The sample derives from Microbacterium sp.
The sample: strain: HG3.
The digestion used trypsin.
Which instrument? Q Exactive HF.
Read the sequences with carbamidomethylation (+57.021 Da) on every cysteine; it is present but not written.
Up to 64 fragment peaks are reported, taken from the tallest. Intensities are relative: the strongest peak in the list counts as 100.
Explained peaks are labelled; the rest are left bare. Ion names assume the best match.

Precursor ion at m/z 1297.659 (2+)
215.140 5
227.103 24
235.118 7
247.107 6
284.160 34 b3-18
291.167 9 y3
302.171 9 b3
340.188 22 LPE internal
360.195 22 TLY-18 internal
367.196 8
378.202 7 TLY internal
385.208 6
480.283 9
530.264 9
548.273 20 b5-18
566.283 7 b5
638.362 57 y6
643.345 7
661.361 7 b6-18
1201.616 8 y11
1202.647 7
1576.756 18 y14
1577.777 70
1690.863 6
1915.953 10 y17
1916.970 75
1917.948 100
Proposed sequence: STLYTLPELPYDYSALEPHISGK (prob. 90%)
Modifications: none
Elemental formula: C120H180N26O38
Calculated monoisotopic mass: 2593.2952 Da
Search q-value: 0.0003
Precursor neutral mass: 2593.303 Da
Order taken from the database: S1-L3, Y4-T5, P7-L9, P10-D12, Y13-E17, P18-I20, S21-K23